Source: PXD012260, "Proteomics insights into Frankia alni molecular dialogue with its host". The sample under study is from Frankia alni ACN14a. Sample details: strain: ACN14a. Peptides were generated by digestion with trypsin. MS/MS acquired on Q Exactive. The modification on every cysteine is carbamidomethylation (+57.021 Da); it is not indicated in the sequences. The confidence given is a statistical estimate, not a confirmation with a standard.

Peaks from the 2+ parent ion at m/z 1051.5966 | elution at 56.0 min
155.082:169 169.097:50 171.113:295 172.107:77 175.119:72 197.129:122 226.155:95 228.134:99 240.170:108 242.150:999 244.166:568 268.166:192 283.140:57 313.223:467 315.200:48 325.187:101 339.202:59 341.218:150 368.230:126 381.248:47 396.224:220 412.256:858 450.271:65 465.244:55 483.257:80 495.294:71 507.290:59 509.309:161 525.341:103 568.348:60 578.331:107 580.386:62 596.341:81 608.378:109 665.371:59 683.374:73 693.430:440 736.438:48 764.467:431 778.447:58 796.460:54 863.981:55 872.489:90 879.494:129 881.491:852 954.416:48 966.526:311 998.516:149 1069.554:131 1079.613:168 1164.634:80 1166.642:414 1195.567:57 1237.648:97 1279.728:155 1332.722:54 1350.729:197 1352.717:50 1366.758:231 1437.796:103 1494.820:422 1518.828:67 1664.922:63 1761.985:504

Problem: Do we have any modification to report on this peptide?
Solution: No, none to report.

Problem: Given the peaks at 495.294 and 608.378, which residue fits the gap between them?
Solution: The two peaks differ by 113.084; this matches leucine or isoleucine (L/I), residue mass 113.084.

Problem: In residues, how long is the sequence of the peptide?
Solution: 23 amino acid residues.

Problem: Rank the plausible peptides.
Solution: {"IGAVPGIGASLSLSDAPALPAPK": "99%"}

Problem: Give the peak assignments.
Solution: y2 +PK 244.166, y3 +A 315.200, y4 +P 412.256, y5 +L 525.341, y7 +PA 693.430, y8 +A 764.467, y9 +D 879.494, y10 +S 966.526, y11 +L 1079.613, y12 +S 1166.642, y13 +L 1279.728, y14 +S 1366.758, y15 +A 1437.796, y16 +G 1494.820, y18 +GI 1664.922, y19 +P 1761.985, y19²⁺ 881.491, b2 +IG 171.113, b3 +A 242.150, b4 +V 341.218, b6 +PG 495.294, b7 +I 608.378, b9 +GA 736.438, y2-H2O 226.155, y19-H2O²⁺ 872.489, a4 313.223, a7 580.386, int. PG 155.082, int. AP 169.097, int. VP 197.129, int. GAV 228.134, int. AVP 268.166, int. GAVP 325.187, int. PGIGA 396.224, int. PALPA 450.271, int. PGIGAS 483.257